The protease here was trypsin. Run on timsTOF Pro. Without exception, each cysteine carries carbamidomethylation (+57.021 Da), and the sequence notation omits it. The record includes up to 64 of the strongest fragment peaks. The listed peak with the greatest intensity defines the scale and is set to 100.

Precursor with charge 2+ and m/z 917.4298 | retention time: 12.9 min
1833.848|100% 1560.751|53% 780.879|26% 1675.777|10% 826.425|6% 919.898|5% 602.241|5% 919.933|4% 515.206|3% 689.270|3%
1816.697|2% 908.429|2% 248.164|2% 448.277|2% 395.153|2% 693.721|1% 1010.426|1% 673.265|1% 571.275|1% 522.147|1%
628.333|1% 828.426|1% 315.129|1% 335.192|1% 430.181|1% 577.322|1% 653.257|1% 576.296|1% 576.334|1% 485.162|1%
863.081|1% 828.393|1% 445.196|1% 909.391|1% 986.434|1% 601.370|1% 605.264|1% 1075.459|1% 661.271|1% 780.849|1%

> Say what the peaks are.
335.192: y3 +STK
448.277: y4 +I
576.334: y5 +Q
826.425: y7 +SY
1560.751: y15
780.879: y15^2
1675.777: y16 +D
515.206: b6
602.241: b7 +S
689.270: b8 +S
908.429: p-18^2
1833.848: p
395.153: int(SSGY)

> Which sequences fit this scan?
TGDPGSSSGYVSYQISTK
Est. probability: 99%

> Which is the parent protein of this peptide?
Sorting nexin-4 (SNX4, P47057), residues 39 to 56.

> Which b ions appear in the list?
b6, b7 and b8.

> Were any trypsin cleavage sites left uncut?
None present.

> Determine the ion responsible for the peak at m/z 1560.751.
m/z 1560.751, ion y15, the last 15 residues (PGSSSGYVSYQISTK), charge 1+.